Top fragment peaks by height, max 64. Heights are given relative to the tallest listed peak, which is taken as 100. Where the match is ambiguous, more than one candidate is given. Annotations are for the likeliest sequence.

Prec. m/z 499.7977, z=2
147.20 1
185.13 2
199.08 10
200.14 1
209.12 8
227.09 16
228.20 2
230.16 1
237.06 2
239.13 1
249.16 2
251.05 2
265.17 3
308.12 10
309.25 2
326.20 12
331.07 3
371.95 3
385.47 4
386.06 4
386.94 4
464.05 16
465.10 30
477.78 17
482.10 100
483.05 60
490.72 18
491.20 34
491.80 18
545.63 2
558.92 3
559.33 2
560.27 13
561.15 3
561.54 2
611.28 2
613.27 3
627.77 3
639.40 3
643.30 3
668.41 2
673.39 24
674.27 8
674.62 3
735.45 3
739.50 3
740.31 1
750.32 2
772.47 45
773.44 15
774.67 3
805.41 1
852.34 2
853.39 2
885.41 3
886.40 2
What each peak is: y5 (560.27), y6 (673.39), y7 (772.47), y7++ (386.94), b2 (227.09), b3 (326.20), b7 (739.50), b2-H2O (209.12), b3-H2O (308.12), a2 (199.08), prec-H2O++ (491.20), y5 M+1 (561.15), y6 M+1 (674.27), b7 M+1 (740.31), y7 M+1 (773.44)
Candidate: [Delta:H(2)C(2)]-ISVLNDALK, probability 55%

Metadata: In terms of species, the sample is from Arabidopsis thaliana. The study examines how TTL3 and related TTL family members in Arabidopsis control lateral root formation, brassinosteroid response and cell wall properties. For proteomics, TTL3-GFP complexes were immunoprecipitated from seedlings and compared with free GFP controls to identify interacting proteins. Recorded for this sample: material: seedlings (2-week-old); extract: anti-GFP immunoprecipitate. The proteins underwent trypsin digestion. Acquisition instrument: Orbitrap Fusion. Fragment tolerance: 0.5 m/z.